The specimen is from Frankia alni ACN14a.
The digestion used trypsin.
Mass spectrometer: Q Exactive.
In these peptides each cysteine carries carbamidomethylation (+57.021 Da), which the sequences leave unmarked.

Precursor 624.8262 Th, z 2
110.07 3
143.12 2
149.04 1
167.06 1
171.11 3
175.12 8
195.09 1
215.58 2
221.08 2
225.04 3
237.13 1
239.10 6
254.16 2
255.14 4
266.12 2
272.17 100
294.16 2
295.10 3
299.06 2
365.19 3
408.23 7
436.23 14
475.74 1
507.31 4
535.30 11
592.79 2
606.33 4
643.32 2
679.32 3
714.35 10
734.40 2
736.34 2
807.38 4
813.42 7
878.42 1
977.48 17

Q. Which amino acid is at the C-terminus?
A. R, arginine.

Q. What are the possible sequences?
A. VAAGHVAQQDPR (99%)

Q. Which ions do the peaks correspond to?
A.
ion	m/z
y2	272.17
b10	977.48
b5	436.23
b6	535.30
y6	714.35
y1	175.12
a5	408.23
y7	813.42
b7	606.33
y2-NH3	255.14
b2	171.11
imm H	110.07
internal-AGHV	365.19
y5	643.32
a2	143.12
internal-AGH	266.12
b8	734.40
y2-H2O	254.16
internal-GHV	294.16
internal-HV	237.13
internal-GH	195.09
y8++	475.74

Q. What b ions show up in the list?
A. b2, b5, b6, b7, b8 and b10.

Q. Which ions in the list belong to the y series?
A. y1, y2, y5, y6, y7 and y8.